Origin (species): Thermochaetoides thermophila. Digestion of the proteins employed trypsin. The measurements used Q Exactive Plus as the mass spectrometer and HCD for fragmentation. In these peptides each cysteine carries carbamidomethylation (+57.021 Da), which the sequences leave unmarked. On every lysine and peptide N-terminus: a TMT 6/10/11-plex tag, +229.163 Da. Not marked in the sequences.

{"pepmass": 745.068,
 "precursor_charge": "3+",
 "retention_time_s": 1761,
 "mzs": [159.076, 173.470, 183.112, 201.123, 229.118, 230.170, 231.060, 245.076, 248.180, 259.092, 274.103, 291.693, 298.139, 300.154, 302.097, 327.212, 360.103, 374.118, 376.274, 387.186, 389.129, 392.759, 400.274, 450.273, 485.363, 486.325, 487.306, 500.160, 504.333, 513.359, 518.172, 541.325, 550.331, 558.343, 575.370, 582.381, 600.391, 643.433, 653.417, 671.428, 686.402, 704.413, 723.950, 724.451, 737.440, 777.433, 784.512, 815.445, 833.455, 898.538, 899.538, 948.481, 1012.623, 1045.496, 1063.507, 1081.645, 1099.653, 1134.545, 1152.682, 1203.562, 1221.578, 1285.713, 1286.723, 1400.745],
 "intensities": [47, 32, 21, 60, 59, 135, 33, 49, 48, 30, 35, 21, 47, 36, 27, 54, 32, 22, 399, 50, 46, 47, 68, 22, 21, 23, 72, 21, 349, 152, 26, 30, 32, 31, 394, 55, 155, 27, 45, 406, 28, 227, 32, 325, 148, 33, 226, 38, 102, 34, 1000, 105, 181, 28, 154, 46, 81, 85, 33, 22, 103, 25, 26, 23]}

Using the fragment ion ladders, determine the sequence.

Precursor (3+) at m/z 745.068: neutral mass 2232.182 Da.

y series, read from the C-terminus, starting from water plus a proton (19.018):
y1 376.274: +357.256 = K(+229.16)
y2 504.333: +128.059 = Q
y3 575.370: +71.037 = A
y4 704.413: +129.043 = E
y5 833.455: +129.042 = E
y6 948.481: +115.026 = D
y7 1063.507: +115.026 = D
y8 1134.545: +71.038 = A
y9 1221.578: +87.033 = S
Intact peptide (MH+) less the final y ion: 1011.61 = a stretch that the mass alone does not identify

Reading the b ions from the N-terminus, with a proton (1.007) as the start:
b2 400.274: +399.267 = a gap that fits A + V, or G + L/I, after taking off the terminal +229.16 (order open)
b3 513.359: +113.085 = L/I
b4 600.391: +87.032 = S
b5 671.428: +71.037 = A
b6 784.512: +113.084 = L/I
b7 899.538: +115.026 = D
b8 1012.623: +113.085 = L/I
b9 1099.653: +87.030 = S
b ion 1285.713: +186.060 = a gap that fits W, or A + D, or E + G (order open)
b ion 1400.745: +115.032 = D

Together the steps give <399.267>LSALDLSADDEEAQK, with each open stretch written as its mass. L stands for leucine or isoleucine, which have the same mass.

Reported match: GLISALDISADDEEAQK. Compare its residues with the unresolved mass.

[TMT6plex]-GL accounts for the 399.267 gap (calc. 399.268).
Total: 2232.189 Da calculated, 2232.182 Da from the precursor.

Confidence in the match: confident
Annotated peaks: internal SA (159.08) | internal IS-H2O (183.11) | internal IS (201.12) | internal LD (229.12) | whole tag (230.17) | internal DD (231.06) | internal DE (245.08) | internal EE (259.09) | internal SAD (274.10) | internal ALD (300.15) | internal ADD (302.10) | internal DDE (360.10) | internal DEE (374.12) | y1+ (376.27) | internal SALD (387.19) | internal SADD (389.13) | b2+ (400.27) | a3+ (485.36) | y2-H2O+ (486.33) | y2-NH3+ (487.31) | y2+ (504.33) | b3+ (513.36) | y3-NH3+ (558.34) | y3+ (575.37) | b4-H2O+ (582.38) | b4+ (600.39) | a5+ (643.43) | b5-H2O+ (653.42) | b5+ (671.43) | y4-H2O+ (686.40) | y4+ (704.41) | b6+ (784.51) | y5-H2O+ (815.45) | y5+ (833.46) | b7+ (899.54) | y6+ (948.48) | b8+ (1012.62) | y7-H2O+ (1045.50) | y7+ (1063.51) | b9-H2O+ (1081.65) | b9+ (1099.65) | y8+ (1134.55) | b10-H2O+ (1152.68) | y9-H2O+ (1203.56) | y9+ (1221.58) | b11+ (1285.71) | b11+ isotope (1286.72) | b12+ (1400.75)